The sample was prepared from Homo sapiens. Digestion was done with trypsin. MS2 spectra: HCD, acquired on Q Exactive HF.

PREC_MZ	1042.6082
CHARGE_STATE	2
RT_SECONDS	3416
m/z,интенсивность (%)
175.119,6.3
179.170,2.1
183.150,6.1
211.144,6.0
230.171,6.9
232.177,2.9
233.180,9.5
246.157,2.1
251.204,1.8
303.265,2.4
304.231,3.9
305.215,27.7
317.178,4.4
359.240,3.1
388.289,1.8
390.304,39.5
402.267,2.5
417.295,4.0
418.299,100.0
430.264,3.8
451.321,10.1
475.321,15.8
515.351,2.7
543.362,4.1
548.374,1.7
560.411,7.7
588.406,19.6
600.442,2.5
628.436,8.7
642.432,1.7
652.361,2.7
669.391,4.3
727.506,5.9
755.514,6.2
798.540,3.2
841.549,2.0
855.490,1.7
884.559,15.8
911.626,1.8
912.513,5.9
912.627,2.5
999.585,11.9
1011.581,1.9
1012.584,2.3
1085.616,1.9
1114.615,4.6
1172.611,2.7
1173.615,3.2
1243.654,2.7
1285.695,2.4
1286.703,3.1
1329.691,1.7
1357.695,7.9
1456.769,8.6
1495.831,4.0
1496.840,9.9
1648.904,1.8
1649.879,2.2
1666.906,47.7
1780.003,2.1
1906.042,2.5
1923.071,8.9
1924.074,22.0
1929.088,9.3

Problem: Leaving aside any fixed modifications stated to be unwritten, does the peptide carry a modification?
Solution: Yes. Modification entry: a TMTpro tag on the N-terminus.

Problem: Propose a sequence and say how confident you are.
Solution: (tmtpro)-LPIVNEDDELVAIIAR
Estimated confidence: strong, 90%

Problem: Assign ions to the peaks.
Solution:
m/z 175.119: y1
m/z 183.150: internal-PI-CO
m/z 211.144: internal-PI
m/z 246.157: y2
m/z 305.215: cleaved tag
m/z 359.240: y3
m/z 390.304: a1
m/z 418.299: b1
m/z 515.351: b2
m/z 543.362: y5
m/z 600.442: a3
m/z 628.436: b3
m/z 642.432: y6
m/z 727.506: b4
m/z 755.514: y7
m/z 841.549: b5
m/z 884.559: y8
m/z 999.585: y9
m/z 1085.616: b7
m/z 1114.615: y10
m/z 1243.654: y11
m/z 1329.691: b9
m/z 1357.695: y12
m/z 1456.769: y13
m/z 1648.904: y15-H2O
m/z 1649.879: y15-NH3
m/z 1666.906: y15